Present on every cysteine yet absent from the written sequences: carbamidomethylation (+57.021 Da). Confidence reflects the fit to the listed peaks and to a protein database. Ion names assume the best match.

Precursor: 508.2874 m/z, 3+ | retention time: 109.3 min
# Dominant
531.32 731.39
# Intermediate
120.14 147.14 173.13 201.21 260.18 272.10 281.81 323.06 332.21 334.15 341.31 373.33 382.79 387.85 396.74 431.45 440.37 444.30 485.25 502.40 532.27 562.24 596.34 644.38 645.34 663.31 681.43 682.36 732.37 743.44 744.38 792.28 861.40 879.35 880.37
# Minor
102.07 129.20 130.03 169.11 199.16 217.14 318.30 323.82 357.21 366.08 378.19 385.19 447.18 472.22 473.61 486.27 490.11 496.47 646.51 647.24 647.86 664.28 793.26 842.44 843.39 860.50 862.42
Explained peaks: 147.14 -> y1 +K; 260.18 -> y2 +I; 373.33 -> y3 +L; 444.30 -> y4 +A; 531.32 -> y5 +S; 644.38 -> y6 +I; 731.39 -> y7 +S; 860.50 -> y8 +E; 334.15 -> b3 +PVH; 447.18 -> b4 +I; 562.24 -> b5 +D; 281.81 -> b5++; 663.31 -> b6 +T; 332.21 -> b6++; 792.28 -> b7 +E; 396.74 -> b7++; 879.35 -> b8 +S; 440.37 -> b8++; 129.20 -> y1-H2O; 130.03 -> y1-NH3; 357.21 -> y7-H2O++; 861.40 -> b8-H2O; 169.11 -> a2; 502.40 -> parent-H2O+++; 532.27 -> y5 iso1; 664.28 -> b6 iso1; 732.37 -> y7 iso1; 793.26 -> b7 iso1; 862.42 -> b8-H2O iso1; 880.37 -> b8 iso1
Best match: PVHIDTESISALIK
Confidence: 99%
Lower-ranked matches: none found
Mods: none | Molecular formula: C68H115N17O22 | Share of listed intensity explained: 58% | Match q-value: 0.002 | From protein: Sister chromatid cohesion protein PDS5 homolog B (Pds5b, Q4VA53) | Location: 610-623 | Measured neutral mass: 1521.840 Da | Stretches of unproven order: P1-H3

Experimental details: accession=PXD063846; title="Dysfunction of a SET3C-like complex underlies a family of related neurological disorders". Sample origin: Mus musculus. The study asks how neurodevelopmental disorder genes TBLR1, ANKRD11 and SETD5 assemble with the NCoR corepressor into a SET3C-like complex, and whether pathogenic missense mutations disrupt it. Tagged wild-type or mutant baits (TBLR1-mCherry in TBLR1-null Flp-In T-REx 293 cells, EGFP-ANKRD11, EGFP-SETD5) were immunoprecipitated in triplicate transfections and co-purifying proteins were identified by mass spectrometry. Immunoprecipitation of tagged baits from transfected human 293 cells; in-gel or FASP trypsin digestion; nanoLC on 50 cm EASY-Spray C18 column, 190 min gradient; Orbitrap Fusion Lumos DDA or Orbitrap Exploris 480 DIA; MaxQuant. Recorded for this sample: material: cells; treatment: bait: wild-type EGFP-ANKRD11. The peptides come from proteins digested with trypsin. Fragmentation by HCD. Expect fragment mass errors of up to 0.5 m/z.